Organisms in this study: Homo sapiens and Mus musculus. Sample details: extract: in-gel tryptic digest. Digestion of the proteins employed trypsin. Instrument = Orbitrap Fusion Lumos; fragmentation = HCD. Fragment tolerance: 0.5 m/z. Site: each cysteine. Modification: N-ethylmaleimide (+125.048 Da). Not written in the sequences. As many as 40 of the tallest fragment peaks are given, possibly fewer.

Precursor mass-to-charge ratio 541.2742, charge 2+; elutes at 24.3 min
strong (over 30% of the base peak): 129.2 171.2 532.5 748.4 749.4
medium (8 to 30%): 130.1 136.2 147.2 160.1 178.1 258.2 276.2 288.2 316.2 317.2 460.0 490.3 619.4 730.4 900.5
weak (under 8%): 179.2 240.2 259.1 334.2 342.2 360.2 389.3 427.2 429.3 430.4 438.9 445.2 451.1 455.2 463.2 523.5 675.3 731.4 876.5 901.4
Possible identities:
#1 [+42.0106]-YKEETIEK, 0.85
Modified residues: acetylation on the N-terminus
Elemental formula: C48H76N10O18
Precursor mass error: -0.1 ppm
Precursor neutral mass: 1080.534 Da
Order taken from the database: none
What each peak is:
147.2 → y1 +K
276.2 → y2 +E
389.3 → y3 +I
490.3 → y4 +T
619.4 → y5 +E
748.4 → y6 +E
876.5 → y7 +K
438.9 → y7++
334.2 → b2 +[+42.0106]-YK
463.2 → b3 +E
129.2 → y1-H2O
258.2 → y2-H2O
730.4 → y6-H2O
316.2 → b2-H2O
445.2 → b3-H2O
675.3 → b5-H2O
178.1 → a1
532.5 → precursor-H2O++
136.2 → immonium Y
749.4 → y6 13C